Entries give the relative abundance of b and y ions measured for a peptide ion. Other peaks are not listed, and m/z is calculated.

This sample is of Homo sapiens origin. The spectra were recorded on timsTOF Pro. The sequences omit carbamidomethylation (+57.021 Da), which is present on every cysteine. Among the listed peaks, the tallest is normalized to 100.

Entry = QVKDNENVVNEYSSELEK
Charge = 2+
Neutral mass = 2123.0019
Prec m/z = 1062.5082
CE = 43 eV
Peak m/z  Rel. Int. label
-----------------------------
605.314   68        y5
692.346   100       y6
1098.495  81        y9
1197.563  69        y10
1410.675  92        y12

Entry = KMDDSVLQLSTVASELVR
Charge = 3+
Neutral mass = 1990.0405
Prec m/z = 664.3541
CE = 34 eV
Peak m/z  Rel. Int. label
-----------------------------
387.271   34        y3
395.194   58        b7 2+
490.197   88        b4
516.314   29        y4
577.229   45        b5
603.346   84        y5
674.383   100       y6
676.297   51        b6
773.452   54        y7
789.381   94        b7
874.499   34        y8
917.440   81        b8
961.531   48        y9
1074.615  25        y10
1117.556  47        b10
1202.674  42        y11

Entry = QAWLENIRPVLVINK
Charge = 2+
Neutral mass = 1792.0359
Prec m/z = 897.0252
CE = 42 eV
Peak m/z  Rel. Int. label
-----------------------------
386.182   100       b3
586.392   84        y5
742.352   89        b6
782.513   57        y7
938.615   62        y8
1011.537  41        b8

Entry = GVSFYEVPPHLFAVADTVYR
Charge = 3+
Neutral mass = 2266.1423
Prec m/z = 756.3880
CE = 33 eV
Peak m/z  Rel. Int. label
-----------------------------
244.129   86        b3
391.198   43        b4
538.298   47        y4
554.261   19        b5
646.343   26        y11 2+
653.325   42        y5
683.304   34        b6
694.870   42        y12 2+
724.362   37        y6
743.396   100       y13 2+
772.401   29        b14 2+
782.372   41        b7
792.930   51        y14 2+
857.452   54        y15 2+
879.425   41        b8
894.468   48        y8
938.983   36        y16 2+
1012.517  38        y17 2+
1041.536  50        y9
1047.023  58        b19 2+
1056.033  27        y18 2+
1154.620  22        y10
1388.732  28        y12
1485.785  31        y13

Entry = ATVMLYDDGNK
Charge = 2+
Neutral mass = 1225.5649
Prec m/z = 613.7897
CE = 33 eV
Peak m/z  Rel. Int. label
-----------------------------
272.160   60        b3
318.177   100       y3
403.201   63        b4
433.204   57        y4
516.285   50        b5
548.231   47        y5
711.294   47        y6
824.378   47        y7
955.419   50        y8
1054.487  23        y9
1155.535  69        y10

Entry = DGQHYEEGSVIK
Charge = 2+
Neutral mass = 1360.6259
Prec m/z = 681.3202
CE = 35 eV
Peak m/z  Rel. Int. label
-----------------------------
301.114   97        b3
438.173   99        b4
916.343   64        b8
924.467   95        y8
1003.375  92        b9
1061.526  100       y9
1102.444  60        b10

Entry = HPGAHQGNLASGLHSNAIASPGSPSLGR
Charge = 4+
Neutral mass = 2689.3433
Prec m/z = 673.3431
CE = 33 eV
Peak m/z  Rel. Int. label
-----------------------------
235.119   36        b2
363.178   39        b4
385.711   70        y8 2+
400.183   53        b8 2+
429.227   100       y9 2+
432.257   47        y4
500.236   40        b5
529.309   32        y5
564.271   75        b12 2+
616.341   27        y6
620.813   41        b13 2+
673.363   25        y7
689.342   36        b14 2+
732.858   92        b15 2+
770.416   34        y8
789.880   48        b16 2+
799.359   35        b8
825.398   91        b17 2+
854.442   35        y18 2+
857.448   45        y9
881.940   50        b18 2+
928.485   43        y10
960.975   39        b20 2+
1009.501  32        b21 2+
1032.035  48        y22 2+
1041.569  23        y11
1112.606  28        y12
1127.534  23        b12
1240.618  28        b13

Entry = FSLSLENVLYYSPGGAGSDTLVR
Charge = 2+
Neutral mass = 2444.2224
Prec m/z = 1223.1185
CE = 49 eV
Peak m/z  Rel. Int. label
-----------------------------
677.350   70        b6
791.393   24        b7
875.458   82        y9
890.462   69        b8
1003.546  53        b9
1029.532  12        y11
1116.564  100       y12
1166.609  34        b10
1279.628  38        y13
1329.672  59        b11
1416.705  43        b12
1442.691  45        y14

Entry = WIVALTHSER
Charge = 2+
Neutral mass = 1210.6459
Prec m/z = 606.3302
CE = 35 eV
Peak m/z  Rel. Int. label
-----------------------------
300.171   45        b2
304.162   21        y2
470.276   19        b4
528.253   28        y4
629.300   46        y5
742.384   67        y6
813.421   47        y7
912.490   100       y8
1025.574  27        y9

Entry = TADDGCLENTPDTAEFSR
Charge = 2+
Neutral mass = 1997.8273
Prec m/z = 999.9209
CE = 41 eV
Peak m/z  Rel. Int. label
-----------------------------
403.146   61        b4
409.219   60        y3
538.262   42        y4
609.299   61        y5
620.198   70        b6
710.347   42        y6
733.282   48        b7
862.325   70        b8
922.427   100       y8
976.368   46        b9
1023.474  43        y9
1077.415  55        b10
1137.517  21        y10
1266.560  29        y11
1379.644  36        y12
1461.580  75        b14

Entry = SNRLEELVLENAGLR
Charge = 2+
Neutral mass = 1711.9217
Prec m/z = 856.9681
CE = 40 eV
Peak m/z  Rel. Int. label
-----------------------------
288.203   100       y2
416.262   66        y4
471.267   54        b4
530.305   85        y5
729.353   70        b6
772.431   34        y7
842.437   74        b7
871.500   22        y8
941.505   15        b8
984.584   29        y9
1054.589  39        b9
1183.632  25        b10
1297.675  32        b11

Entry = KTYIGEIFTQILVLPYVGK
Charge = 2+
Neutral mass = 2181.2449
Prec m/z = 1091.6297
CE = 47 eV
Peak m/z  Rel. Int. label
-----------------------------
303.203   100       y3
563.319   57        y5
676.403   63        y6
692.361   77        b6
775.471   60        y7
1129.698  50        y10
1230.746  42        y11
1294.704  57        b11
1407.788  18        b12
1506.857  18        b13

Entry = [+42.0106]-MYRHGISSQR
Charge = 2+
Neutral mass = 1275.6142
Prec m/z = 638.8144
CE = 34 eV
Peak m/z  Rel. Int. label
-----------------------------
493.223   55        b3
590.326   20        y5
630.282   52        b4
647.347   72        y6
687.303   29        b5
784.406   100       y7